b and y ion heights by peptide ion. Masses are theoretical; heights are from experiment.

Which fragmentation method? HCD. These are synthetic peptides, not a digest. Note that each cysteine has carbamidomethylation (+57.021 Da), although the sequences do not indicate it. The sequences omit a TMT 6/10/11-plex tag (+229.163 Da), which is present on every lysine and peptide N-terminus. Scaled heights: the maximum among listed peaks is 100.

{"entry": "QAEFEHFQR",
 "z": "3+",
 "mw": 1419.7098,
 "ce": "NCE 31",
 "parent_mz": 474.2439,
 "mass_to_charge": [1063.496,992.458,971.478,863.416,834.419,716.347,705.377,623.806,587.305,559.777,558.308,532.251,486.243,450.246,432.212,429.266,358.677,358.229,303.178,294.156,175.119,120.081],
 "rel_int": [7,3,2,13,59,26,44,3,73,3,100,2,26,91,13,41,5,20,22,65,19,41],
 "label": ["y8","y7","b6","y6","b5","y5","b4","b8^2","y4","b7^2","b3","y8^2","b6^2","y3","y6^2","b2","y5^2","b1","y2","y4^2","y1","Imm-F"]}

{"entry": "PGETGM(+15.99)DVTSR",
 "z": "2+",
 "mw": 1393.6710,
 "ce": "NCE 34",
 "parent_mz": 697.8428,
 "mass_to_charge": [933.419,818.392,513.287,462.267,175.119],
 "rel_int": [30,10,20,100,30],
 "label": ["b7","b6","b3","y4","y1"]}

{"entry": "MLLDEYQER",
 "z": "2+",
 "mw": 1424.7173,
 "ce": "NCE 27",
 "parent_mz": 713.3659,
 "mass_to_charge": [1251.613,1122.570,1065.521,994.512,952.437,839.353,831.448,724.326,702.406,595.283,587.379,474.295,432.220,361.211,304.162,175.119],
 "rel_int": [13,8,16,14,14,11,41,92,100,37,20,31,4,52,6,72],
 "label": ["b8","b7","y8","b6","y7","y6","b5","y5","b4","y4","b3","b2","y3","b1","y2","y1"]}

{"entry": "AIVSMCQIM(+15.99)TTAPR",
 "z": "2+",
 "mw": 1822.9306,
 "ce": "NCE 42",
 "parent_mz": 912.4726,
 "mass_to_charge": [1132.606,1019.522,891.463,731.432,600.392,545.304,513.360,444.257,414.291,343.209,301.207,272.172,175.119],
 "rel_int": [5,17,12,28,38,12,37,31,74,22,100,21,28],
 "label": ["b8","b7","b6","b5","b4","y5","b3","y4","b2","y3","b1","y2","y1"]}

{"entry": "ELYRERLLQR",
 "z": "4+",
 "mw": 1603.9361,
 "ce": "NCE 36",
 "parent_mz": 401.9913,
 "mass_to_charge": [920.504,651.890,635.360,623.873,538.806,529.346,477.615,472.297,460.756,434.929,416.262,407.748,397.235,396.234,378.556,359.540,359.213,343.227,303.178,175.119],
 "rel_int": [3,3,11,4,3,24,12,50,13,3,49,18,5,11,2,16,100,14,36,63],
 "label": ["b5","b8^2","b3","y9^2","b6^2","y4","b9^3","b2","b5^2","b8^3","y3","y6^2","b7^3","b4^2","y8^3","b6^3","b1","y5^2","y2","y1"]}

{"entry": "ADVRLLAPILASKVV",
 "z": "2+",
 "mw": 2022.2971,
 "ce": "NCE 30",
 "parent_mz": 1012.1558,
 "mass_to_charge": [1608.077,1449.899,1362.867,1352.908,1291.830,1239.824,1126.740,1055.703,968.609,953.616,904.082,897.572,862.056,845.566,804.542,755.008,732.482,671.404,661.445,574.413,416.234,301.207],
 "rel_int": [2,1,2,2,2,1,3,7,4,25,21,3,3,2,100,3,4,3,4,4,7,1],
 "label": ["y13","b12","b11","y11","b10","y10","y9","y8","b7","b14^2","b13^2","b6","y14^2","y6","y13^2","y12^2","y5","b4","y4","y3","b2","b1"]}

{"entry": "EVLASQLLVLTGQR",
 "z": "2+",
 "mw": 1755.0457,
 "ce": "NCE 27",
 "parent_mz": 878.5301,
 "mass_to_charge": [1397.848,1298.779,1295.814,1185.695,1182.729,1114.658,1083.661,1027.626,970.577,899.567,857.493,786.483,729.434,673.399,642.402,574.331,571.365,461.247,458.281,360.199,359.213,175.119],
 "rel_int": [20,31,11,39,27,39,26,13,33,21,49,23,30,31,76,56,100,37,98,29,83,31],
 "label": ["y13","y12","b10","y11","b9","y10","b8","y9","b7","y8","b6","y7","b5","y6","b4","y5","b3","y4","b2","y3","b1","y1"]}

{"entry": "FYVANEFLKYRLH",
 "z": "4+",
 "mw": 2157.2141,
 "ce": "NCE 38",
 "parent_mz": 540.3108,
 "mass_to_charge": [953.493,824.450,760.433,724.914,710.407,668.389,667.893,639.370,630.694,603.371,588.325,540.302,529.837,473.295,425.262,402.583,377.239,353.561,269.161,156.077],
 "rel_int": [5,9,16,35,23,18,22,59,2,43,8,100,40,22,3,3,38,1,6,56],
 "label": ["b6","b5","y10^2","y9^2","b4","b12^3","y8^2","b3","b11^3","y7^2","y4","b2","y6^2","y5^2","y3","y7^3","b1","y6^3","y2","y1"]}

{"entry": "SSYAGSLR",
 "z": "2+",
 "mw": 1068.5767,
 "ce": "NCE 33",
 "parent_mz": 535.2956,
 "mass_to_charge": [895.472,782.388,753.389,695.356,666.357,638.335,567.298,503.294,432.257,404.234,317.202,288.203,175.119],
 "rel_int": [5,12,4,6,2,4,4,100,1,2,3,1,24],
 "label": ["b7","b6","y7","b5","y6","b4","b3","y5","y4","b2","b1","y2","y1"]}

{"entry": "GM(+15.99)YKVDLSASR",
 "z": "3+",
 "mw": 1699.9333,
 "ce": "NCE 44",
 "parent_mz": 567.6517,
 "mass_to_charge": [747.400,684.883,648.331,641.367,634.364,584.825,552.832,533.304,527.312,477.778,434.227,420.220,333.188,287.192,262.151,175.119],
 "rel_int": [9,2,11,2,15,8,92,100,1,5,4,11,9,16,6,60],
 "label": ["y7","b8^2","y6","b7^2","y9^2","b6^2","y8^2","y5","b5^2","b4^2","b2","y4","y3","b1","y2","y1"]}

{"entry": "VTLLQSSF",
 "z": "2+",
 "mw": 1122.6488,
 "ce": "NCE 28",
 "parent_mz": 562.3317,
 "mass_to_charge": [958.577,871.545,784.513,656.454,543.370,430.286,340.150,329.239,253.118,166.086],
 "rel_int": [12,34,66,100,69,10,12,14,43,36],
 "label": ["b7","b6","b5","b4","b3","b2","y3","b1","y2","y1"]}